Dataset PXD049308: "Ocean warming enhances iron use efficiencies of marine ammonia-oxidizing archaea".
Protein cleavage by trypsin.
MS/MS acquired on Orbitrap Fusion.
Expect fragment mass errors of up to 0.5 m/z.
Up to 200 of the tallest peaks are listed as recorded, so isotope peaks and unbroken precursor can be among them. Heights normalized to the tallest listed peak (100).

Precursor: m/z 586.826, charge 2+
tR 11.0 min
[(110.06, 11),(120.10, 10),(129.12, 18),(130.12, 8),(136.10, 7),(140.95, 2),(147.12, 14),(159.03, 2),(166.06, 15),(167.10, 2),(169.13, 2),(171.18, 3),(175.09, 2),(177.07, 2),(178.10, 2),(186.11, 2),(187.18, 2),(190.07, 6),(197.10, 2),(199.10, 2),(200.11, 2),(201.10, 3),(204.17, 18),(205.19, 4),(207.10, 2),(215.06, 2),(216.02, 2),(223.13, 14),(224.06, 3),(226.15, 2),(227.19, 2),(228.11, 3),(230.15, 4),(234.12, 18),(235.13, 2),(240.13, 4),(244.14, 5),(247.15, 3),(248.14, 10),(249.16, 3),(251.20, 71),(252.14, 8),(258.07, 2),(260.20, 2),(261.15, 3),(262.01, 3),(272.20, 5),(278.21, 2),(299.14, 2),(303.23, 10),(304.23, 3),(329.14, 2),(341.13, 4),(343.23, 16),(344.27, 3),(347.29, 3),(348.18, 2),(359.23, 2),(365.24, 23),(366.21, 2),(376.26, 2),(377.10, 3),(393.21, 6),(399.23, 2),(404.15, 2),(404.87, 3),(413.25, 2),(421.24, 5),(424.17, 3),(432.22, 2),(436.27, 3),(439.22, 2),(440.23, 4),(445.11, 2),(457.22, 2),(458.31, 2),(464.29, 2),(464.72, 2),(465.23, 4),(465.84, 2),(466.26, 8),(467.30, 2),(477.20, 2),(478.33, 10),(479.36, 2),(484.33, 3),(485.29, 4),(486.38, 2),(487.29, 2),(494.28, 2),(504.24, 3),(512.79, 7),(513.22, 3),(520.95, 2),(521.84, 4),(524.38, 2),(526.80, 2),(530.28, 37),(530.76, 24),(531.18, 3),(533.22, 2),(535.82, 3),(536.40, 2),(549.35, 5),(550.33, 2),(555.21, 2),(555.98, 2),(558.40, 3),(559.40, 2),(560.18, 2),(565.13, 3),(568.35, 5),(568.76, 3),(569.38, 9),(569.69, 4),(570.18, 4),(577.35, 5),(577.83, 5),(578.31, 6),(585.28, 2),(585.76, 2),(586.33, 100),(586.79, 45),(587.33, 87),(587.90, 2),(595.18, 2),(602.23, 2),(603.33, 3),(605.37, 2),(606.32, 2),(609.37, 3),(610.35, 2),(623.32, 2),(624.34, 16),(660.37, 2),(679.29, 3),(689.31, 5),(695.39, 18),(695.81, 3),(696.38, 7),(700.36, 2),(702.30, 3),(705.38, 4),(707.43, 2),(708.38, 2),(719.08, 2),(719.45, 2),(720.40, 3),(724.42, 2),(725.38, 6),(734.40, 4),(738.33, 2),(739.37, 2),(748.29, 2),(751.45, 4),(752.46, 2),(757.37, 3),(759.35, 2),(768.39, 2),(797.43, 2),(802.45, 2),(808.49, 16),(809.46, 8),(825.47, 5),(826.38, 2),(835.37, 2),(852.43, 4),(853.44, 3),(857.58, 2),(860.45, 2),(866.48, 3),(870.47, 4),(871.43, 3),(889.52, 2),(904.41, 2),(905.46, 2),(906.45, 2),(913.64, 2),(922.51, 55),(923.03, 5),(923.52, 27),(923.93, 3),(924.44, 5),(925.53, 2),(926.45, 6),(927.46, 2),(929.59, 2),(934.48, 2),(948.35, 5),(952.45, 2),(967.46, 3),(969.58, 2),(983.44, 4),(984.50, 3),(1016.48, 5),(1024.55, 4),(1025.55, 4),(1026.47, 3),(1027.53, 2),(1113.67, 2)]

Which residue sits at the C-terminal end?
K, lysine.

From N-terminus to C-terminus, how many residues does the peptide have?
Its length is 11 residues.

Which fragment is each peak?
110.06 [immonium H]; 129.12 [y1-H2O]; 136.10 [immonium Y]; 147.12 [y1]; 204.17 [y2]; 223.13 [a2]; 234.12 [b2-NH3]; 251.20 [b2]; 303.23 [y3]; 365.24 [b3]; 366.21 [b3 M+1]; 466.26 [y4]; 467.30 [y4 M+1]; 478.33 [b4]; 479.36 [b4 M+1]; 530.28 [y10++]; 624.34 [y6]; 695.39 [y7]; 707.43 [b7]; 808.49 [y8]; 809.46 [y8 M+1]; 852.43 [b8-H2O]; 870.47 [b8]; 922.51 [y9]; 969.58 [b9]

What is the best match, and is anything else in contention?
LHNIAGTYVGK (prob. 99%)

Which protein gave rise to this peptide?
Fructose-1,6-bisphosphate aldolase/phosphatase (fbp, A9A3J9), residues 221 to 231.